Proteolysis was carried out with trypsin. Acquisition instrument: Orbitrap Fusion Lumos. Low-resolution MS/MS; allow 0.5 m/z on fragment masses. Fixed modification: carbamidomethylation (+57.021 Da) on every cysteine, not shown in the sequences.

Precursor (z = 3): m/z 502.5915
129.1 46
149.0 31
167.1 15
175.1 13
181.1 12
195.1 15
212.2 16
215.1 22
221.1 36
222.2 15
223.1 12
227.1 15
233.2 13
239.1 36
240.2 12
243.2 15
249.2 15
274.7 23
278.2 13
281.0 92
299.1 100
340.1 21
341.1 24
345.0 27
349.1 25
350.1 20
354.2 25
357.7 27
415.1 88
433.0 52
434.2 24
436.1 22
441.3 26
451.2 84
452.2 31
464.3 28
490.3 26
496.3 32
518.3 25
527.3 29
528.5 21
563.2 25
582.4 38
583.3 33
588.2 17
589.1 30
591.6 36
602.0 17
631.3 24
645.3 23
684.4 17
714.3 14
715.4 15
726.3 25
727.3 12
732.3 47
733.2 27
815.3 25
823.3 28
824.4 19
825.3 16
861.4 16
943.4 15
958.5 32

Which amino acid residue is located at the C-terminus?
That is lysine (K).

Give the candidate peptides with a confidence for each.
{"KQPPPPESGPEQSK": 0.99}

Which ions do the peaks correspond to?
588.2 y5+
732.3 y7+ +SG
958.5 y9+ +PE
354.2 b3+ +KQP
451.2 b4+ +P
274.7 b5++ +P
239.1 b2-H2O+
434.2 b4-NH3+
129.1 y1-H2O+ or b2++
645.3 y6+ or b6+
861.4 y8+ or b8+
452.2 b4+ 13C
733.2 y7+ 13C

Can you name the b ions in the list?
b3, b4 and b5.

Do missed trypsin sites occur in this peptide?
The peptide has 1, after K1.

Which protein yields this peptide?
Histone-lysine N-methyltransferase 2A (KMT2A, Q03164), residues 1330 to 1343.

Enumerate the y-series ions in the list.
y5, y7 and y9.